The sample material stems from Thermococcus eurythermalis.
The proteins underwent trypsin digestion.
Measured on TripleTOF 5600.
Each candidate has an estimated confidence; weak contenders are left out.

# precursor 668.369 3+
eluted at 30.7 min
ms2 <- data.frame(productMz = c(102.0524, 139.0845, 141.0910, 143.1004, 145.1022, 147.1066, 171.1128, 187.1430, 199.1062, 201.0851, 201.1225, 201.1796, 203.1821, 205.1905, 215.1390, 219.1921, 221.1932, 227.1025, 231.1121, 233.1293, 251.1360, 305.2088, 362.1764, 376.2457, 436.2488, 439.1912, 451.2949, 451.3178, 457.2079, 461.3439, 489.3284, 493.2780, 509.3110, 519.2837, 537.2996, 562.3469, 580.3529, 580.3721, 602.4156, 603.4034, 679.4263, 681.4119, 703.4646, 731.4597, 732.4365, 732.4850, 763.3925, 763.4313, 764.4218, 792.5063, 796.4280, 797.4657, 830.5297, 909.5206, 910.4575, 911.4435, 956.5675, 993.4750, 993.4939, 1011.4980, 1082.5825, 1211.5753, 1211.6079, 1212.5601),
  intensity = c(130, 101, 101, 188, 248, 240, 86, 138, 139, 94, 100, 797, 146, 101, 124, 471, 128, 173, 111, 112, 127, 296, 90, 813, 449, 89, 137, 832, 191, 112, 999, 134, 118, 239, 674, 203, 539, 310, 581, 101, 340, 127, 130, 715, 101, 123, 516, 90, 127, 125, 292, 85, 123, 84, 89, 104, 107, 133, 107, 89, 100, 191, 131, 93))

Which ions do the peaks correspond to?
mz,ion
451.3178,y1 +K(+304.21)
580.3529,y2 +E
679.4263,y3 +V
792.5063,y4 +I
436.2488,b1 +(+304.21)-M
537.2996,b2 +T
763.3925,b4 +PE
910.4575,b5 +F
1011.4980,b6 +T
1211.6079,b8 +AE
562.3469,y2-H2O
519.2837,b2-H2O
993.4939,b6-H2O
509.3110,a2
305.2088,tag ion

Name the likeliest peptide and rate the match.
1. (+304.21)-MTPEFTAEIVEK(+304.21), 99%

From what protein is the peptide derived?
DNA methylase (TEU_10315, A0A097QW44), residues 6 to 17.

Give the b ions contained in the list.
b1, b2, b4, b5, b6 and b8.